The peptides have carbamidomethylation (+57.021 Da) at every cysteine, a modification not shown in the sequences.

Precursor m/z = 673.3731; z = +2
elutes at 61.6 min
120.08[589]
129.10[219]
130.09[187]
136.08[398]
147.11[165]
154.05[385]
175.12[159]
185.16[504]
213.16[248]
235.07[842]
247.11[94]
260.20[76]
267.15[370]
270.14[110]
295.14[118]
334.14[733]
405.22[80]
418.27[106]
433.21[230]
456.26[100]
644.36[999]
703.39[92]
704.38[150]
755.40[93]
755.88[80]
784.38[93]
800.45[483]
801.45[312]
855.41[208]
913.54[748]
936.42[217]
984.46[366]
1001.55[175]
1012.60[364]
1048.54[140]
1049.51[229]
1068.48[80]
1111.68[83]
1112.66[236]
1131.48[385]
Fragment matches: 147.11 [y_1 +K]; 418.27 [y_4 +SIA]; 644.36 [y_6 +PE]; 800.45 [y_8 +GV]; 913.54 [y_9 +L]; 1012.60 [y_10 +V]; 1111.68 [y_11 +V]; 235.07 [b_2 +SM(ox)]; 334.14 [b_3 +V]; 433.21 [b_4 +V]; 129.10 [y_1-H2O]; 130.09 [y_1-NH3]; 270.14 [b_3-CH4SO]; 405.22 [a_4]; 185.16 [internal-VL-CO]; 213.16 [internal-VL]; 247.11 [internal-M(ox)V]
Possible peptides:
  SM(ox)VVLGVPESIAK 0.99
PTMs: oxidation on M2
Elemental formula: C59H104N14O19S
Matched intensity: 55%
Protein: Tektin (Tektin-A, Q9V3M9)
Organism: Drosophila melanogaster

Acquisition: The sample analysed here came from Drosophila melanogaster. Sample conditions: strain: w1118; material: sperm from seminal vesicles; time: 7 days old; medium: cornmeal medium. For digestion, trypsin was used. Instrument: Q Exactive.